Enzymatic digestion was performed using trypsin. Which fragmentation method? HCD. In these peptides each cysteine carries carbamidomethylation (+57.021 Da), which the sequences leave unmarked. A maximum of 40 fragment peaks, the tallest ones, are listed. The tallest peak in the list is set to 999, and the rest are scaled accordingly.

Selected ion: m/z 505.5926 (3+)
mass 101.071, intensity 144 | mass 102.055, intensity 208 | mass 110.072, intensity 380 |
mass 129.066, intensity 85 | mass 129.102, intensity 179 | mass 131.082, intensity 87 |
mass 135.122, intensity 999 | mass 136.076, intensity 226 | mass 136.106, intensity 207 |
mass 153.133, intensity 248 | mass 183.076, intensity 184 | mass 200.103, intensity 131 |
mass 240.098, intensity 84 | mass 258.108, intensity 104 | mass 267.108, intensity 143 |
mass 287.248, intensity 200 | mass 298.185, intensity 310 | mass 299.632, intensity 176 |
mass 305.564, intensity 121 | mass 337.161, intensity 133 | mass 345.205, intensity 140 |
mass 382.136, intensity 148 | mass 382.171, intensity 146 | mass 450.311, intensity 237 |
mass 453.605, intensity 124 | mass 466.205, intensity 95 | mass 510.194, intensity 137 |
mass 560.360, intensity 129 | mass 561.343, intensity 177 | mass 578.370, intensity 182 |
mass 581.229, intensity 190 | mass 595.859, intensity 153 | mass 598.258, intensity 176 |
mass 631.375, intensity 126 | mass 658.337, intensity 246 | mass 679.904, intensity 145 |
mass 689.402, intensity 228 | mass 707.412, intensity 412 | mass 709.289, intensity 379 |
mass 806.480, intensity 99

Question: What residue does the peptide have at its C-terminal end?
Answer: It is lysine (K).

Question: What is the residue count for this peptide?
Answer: Length: 12 residues.

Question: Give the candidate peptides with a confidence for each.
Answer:
* AQHEDQVEQYK(+6.02)K(+6.02) (prob. 99%)

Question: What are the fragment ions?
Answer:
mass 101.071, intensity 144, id Q immonium | mass 102.055, intensity 208, id E immonium | mass 110.072, intensity 380, id H immonium |
mass 129.066, intensity 85, id ? | mass 129.102, intensity 179, id ? | mass 131.082, intensity 87, id ? |
mass 135.122, intensity 999, id y1-18 | mass 136.076, intensity 226, id Y immonium | mass 136.106, intensity 207, id y1-17 |
mass 153.133, intensity 248, id y1 | mass 183.076, intensity 184, id b2-17 | mass 200.103, intensity 131, id b2 |
mass 240.098, intensity 84, id EQ-18 internal | mass 258.108, intensity 104, id EQ internal | mass 267.108, intensity 143, id HE internal |
mass 287.248, intensity 200, id y2 | mass 298.185, intensity 310, id YK(+6.02) internal | mass 299.632, intensity 176, id ? |
mass 305.564, intensity 121, id ? | mass 337.161, intensity 133, id b3 | mass 345.205, intensity 140, id y5-18(2+) |
mass 382.136, intensity 148, id HED internal | mass 382.171, intensity 146, id ? | mass 450.311, intensity 237, id y3 |
mass 453.605, intensity 124, id ? | mass 466.205, intensity 95, id b4 | mass 510.194, intensity 137, id QHED internal |
mass 560.360, intensity 129, id y4-18 | mass 561.343, intensity 177, id y4-17 | mass 578.370, intensity 182, id y4 |
mass 581.229, intensity 190, id b5 | mass 595.859, intensity 153, id ? | mass 598.258, intensity 176, id ? |
mass 631.375, intensity 126, id ? | mass 658.337, intensity 246, id y10(2+) | mass 679.904, intensity 145, id ? |
mass 689.402, intensity 228, id y5-18 | mass 707.412, intensity 412, id y5 | mass 709.289, intensity 379, id b6 |
mass 806.480, intensity 99, id y6